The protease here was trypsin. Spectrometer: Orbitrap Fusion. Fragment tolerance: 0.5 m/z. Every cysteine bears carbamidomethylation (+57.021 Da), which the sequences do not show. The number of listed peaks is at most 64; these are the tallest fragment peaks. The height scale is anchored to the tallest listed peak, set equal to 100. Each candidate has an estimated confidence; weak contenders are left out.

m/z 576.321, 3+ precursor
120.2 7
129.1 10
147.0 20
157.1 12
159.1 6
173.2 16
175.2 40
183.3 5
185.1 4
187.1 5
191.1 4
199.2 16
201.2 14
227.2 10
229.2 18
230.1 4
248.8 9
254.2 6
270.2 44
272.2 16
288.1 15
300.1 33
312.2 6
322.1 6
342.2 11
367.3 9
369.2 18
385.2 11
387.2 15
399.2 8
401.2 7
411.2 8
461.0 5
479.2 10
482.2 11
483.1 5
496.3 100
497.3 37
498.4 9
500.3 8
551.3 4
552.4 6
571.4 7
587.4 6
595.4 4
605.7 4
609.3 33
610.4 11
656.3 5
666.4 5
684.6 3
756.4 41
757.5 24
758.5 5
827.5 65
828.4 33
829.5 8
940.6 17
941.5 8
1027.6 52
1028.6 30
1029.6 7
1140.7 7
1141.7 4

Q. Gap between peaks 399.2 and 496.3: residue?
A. For a gap of 97.1, the match is proline (P), with residue mass 97.1.

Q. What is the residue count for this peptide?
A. Residues: 16.

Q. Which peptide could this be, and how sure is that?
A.
1. SSLLDAISLAFLPSHR: confident, 99%

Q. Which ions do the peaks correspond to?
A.
ion	m/z
y1	175.2
y2	312.2
y3	399.2
y4	496.3
y4²⁺	248.8
y5	609.3
y6	756.4
y7	827.5
y8	940.6
y9	1027.6
y10	1140.7
b3	288.1
b4	401.2
b4²⁺	201.2
b6	587.4
y4-NH3	479.2
b3-H2O	270.2
b8-H2O²⁺	385.2
a2	147.0
b2-H2O or y1-H2O	157.1
F immonium	120.2
y4 isotope	497.3
y5 isotope	610.4
y6 isotope	757.5
y7 isotope	828.4
y8 isotope	941.5
y9 isotope	1028.6
y10 isotope	1141.7

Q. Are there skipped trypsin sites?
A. None were missed.